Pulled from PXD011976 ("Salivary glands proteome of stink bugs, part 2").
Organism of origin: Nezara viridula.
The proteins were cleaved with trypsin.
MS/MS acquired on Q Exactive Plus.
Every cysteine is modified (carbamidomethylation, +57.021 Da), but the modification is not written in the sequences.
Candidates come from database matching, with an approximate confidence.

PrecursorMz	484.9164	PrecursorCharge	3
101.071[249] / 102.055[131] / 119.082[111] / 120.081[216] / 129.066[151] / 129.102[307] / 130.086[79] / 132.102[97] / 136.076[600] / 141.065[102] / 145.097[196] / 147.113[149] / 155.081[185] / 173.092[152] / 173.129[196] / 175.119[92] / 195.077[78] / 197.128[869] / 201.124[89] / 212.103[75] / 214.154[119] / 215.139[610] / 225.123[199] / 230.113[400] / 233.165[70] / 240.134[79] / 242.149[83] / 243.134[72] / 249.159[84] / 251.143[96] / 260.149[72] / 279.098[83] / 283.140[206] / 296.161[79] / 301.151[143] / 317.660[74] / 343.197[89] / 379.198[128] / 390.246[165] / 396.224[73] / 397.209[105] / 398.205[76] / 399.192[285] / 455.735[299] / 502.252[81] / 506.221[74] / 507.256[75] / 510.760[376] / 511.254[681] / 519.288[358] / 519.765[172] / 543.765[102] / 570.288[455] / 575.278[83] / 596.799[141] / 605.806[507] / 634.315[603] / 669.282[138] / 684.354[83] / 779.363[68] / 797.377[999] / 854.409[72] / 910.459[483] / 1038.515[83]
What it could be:
1. ELATQIYDESRK, 0.99
PTMs: none
Formula: C62H101N17O23
Theoretical neutral mass: 1451.7256 Da
Precursor mass error: +1.2 ppm
Matched intensity: 76%
Bond coverage: 9 of 11
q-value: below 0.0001
Protein: RNA helicase (NEZAVI_LOCUS8454, A0A9P0HBF6)
Organism: Nezara viridula
Neutral mass: 1451.727 Da
Labelled peaks: 101.071 = imm(Q), 102.055 = a1, 129.102 = y1-H2O, 130.086 = y1-NH3, 136.076 = imm(Y), 145.097 = internal AT-CO, 147.113 = y1, 155.081 = internal AT-H2O, 173.092 = internal AT, 212.103 = internal TQ-H2O, 214.154 = internal QI-CO, 215.139 = a2, 225.123 = b2-H2O, 230.113 = internal TQ, 242.149 = internal QI, 243.134 = b2, 251.143 = y4-H2O^2, 260.149 = y4^2, 279.098 = internal YD, 283.140 = internal ATQ-H2O, 296.161 = b3-H2O, 301.151 = internal ATQ, 317.660 = y5^2, 343.197 = internal TQI, 390.246 = y3, 397.209 = b4-H2O, 399.192 = y6^2, 455.735 = y7^2, 510.760 = y8-H2O^2, 511.254 = y8-NH3^2, 519.288 = y4, 519.765 = y8^2, 570.288 = y9^2, 596.799 = y10-H2O^2, 605.806 = y10^2, 634.315 = y5, 779.363 = y6-H2O, 797.377 = y6, 910.459 = y7, 1038.515 = y8